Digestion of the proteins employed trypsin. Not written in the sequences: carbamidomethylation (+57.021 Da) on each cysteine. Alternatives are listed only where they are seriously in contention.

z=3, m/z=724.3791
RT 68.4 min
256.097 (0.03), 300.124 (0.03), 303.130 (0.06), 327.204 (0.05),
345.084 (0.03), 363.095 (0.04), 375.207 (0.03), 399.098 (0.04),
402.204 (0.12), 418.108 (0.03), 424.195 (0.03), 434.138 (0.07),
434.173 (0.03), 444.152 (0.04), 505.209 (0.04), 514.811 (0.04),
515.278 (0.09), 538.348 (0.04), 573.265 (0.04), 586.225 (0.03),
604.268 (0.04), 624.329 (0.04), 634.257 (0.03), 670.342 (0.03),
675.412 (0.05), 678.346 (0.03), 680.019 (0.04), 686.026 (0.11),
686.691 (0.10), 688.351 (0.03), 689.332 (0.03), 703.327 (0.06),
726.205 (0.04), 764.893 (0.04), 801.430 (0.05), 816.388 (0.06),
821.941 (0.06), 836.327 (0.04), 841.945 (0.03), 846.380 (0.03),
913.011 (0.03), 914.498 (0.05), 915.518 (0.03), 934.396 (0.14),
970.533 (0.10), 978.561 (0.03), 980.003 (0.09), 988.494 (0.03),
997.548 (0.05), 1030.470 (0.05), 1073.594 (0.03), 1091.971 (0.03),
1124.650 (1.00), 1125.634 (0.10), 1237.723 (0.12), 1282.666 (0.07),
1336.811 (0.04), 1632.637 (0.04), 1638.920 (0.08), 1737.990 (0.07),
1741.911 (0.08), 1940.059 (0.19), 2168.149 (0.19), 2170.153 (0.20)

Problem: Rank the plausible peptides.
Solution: ACDSVTSNVLPLLLEQFHK
Confidence: 0.99

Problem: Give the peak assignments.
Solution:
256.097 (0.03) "unassigned", 300.124 (0.03) "unassigned", 303.130 (0.06) "int. TSN", 327.204 (0.05) "int. NVL",
345.084 (0.03) "unassigned", 363.095 (0.04) "int. CDS", 375.207 (0.03) "unassigned", 399.098 (0.04) "unassigned",
402.204 (0.12) "unassigned", 418.108 (0.03) "unassigned", 424.195 (0.03) "unassigned", 434.138 (0.07) "b(4)",
434.173 (0.03) "unassigned", 444.152 (0.04) "unassigned", 505.209 (0.04) "unassigned", 514.811 (0.04) "unassigned",
515.278 (0.09) "unassigned", 538.348 (0.04) "unassigned", 573.265 (0.04) "unassigned", 586.225 (0.03) "unassigned",
604.268 (0.04) "unassigned", 624.329 (0.04) "unassigned", 634.257 (0.03) "b(6)", 670.342 (0.03) "y(5)-18",
675.412 (0.05) "unassigned", 678.346 (0.03) "unassigned", 680.019 (0.04) "unassigned", 686.026 (0.11) "unassigned",
686.691 (0.10) "unassigned", 688.351 (0.03) "y(5)", 689.332 (0.03) "unassigned", 703.327 (0.06) "unassigned",
726.205 (0.04) "unassigned", 764.893 (0.04) "unassigned", 801.430 (0.05) "y(6)", 816.388 (0.06) "unassigned",
821.941 (0.06) "unassigned", 836.327 (0.04) "unassigned", 841.945 (0.03) "unassigned", 846.380 (0.03) "unassigned",
913.011 (0.03) "y(16)^2+", 914.498 (0.05) "y(7)", 915.518 (0.03) "unassigned", 934.396 (0.14) "b(9)",
970.533 (0.10) "y(17)^2+", 978.561 (0.03) "unassigned", 980.003 (0.09) "unassigned", 988.494 (0.03) "unassigned",
997.548 (0.05) "unassigned", 1030.470 (0.05) "b(10)-17", 1073.594 (0.03) "unassigned", 1091.971 (0.03) "unassigned",
1124.650 (1.00) "y(9)", 1125.634 (0.10) "unassigned", 1237.723 (0.12) "y(10)", 1282.666 (0.07) "unassigned",
1336.811 (0.04) "y(11)", 1632.637 (0.04) "unassigned", 1638.920 (0.08) "y(14)", 1737.990 (0.07) "y(15)",
1741.911 (0.08) "unassigned", 1940.059 (0.19) "y(17)", 2168.149 (0.19) "unassigned", 2170.153 (0.20) "unassigned"

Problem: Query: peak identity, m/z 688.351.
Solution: Ion: y(5). m/z: 688.351. Corresponds to the last 5 residues (EQFHK), charge 1+.

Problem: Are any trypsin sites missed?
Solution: None.

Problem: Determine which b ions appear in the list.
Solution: b4, b6 and b9.